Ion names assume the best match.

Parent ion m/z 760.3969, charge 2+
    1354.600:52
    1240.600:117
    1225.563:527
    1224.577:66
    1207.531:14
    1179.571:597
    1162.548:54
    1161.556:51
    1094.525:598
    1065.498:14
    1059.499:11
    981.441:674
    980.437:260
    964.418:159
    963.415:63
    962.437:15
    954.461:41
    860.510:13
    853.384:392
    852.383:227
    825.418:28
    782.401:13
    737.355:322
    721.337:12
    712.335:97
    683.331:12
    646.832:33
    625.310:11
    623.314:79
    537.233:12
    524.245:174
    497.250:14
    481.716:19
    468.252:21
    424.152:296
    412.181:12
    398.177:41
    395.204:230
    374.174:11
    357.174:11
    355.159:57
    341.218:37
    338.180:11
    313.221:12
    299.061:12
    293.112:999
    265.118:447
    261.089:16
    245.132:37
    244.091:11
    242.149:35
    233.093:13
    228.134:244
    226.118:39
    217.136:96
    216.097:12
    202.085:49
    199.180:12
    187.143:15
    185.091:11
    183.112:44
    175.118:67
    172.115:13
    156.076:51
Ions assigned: 1179.571 = y10, 228.134 = b3, 712.335 = y6, 1162.548 = y10-NH3, 1161.556 = y10-H2O, 156.076 = y1, 398.177 = y3, 954.461 = y8, 341.218 = b4, 646.832 = y11^2, 825.418 = y7, 1065.498 = y9-NH3, 497.250 = y4, 313.221 = a4, 625.310 = y5
Best candidate: GAVLPQEISQVNQH, 0.99
Modified residues: none | Elemental formula: C65H106N20O22 | Theoretical neutral mass: 1518.7791 Da | Error: +0.1 ppm | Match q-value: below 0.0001 | From protein: 5'-3' exoribonuclease 1 (XRN1, Q8IZH2) | Position in protein: 1257-1270 | Organism: Homo sapiens | Neutral mass: 1518.779 Da | Termini: one end was not made by the enzyme | Residues the ladder does not order: G1-V3, P5-Q6, N12-Q13

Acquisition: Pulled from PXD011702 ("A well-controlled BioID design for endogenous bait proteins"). The sample derives from Homo sapiens. The study develops a BioID proximity-labelling design for endogenous p53 in which a T2A-BirA* module is knocked into the TP53 locus and a base editor converts T2A cleavage into a p53-BirA* fusion, giving isogenic control and bait populations. Endogenous-design samples are compared with forced overexpression of p53-BirA* and parental controls by label-free quantification after doxorubicin treatment, in biological triplicate. Experimental condition: strain: HCT116; material: cells; treatment: doxorubicin and biotin; dose: doxorubicin 1 µM; biotin 50 µM; time: 24 h; medium: McCoy's 5A with dialyzed FBS; extract: streptavidin enrichment of biotinylated proteins. The digestion used trypsin. Note that the instrument was Q Exactive. Multiply charged fragments may be listed at their singly charged m/z, since the data were charge-deconvoluted.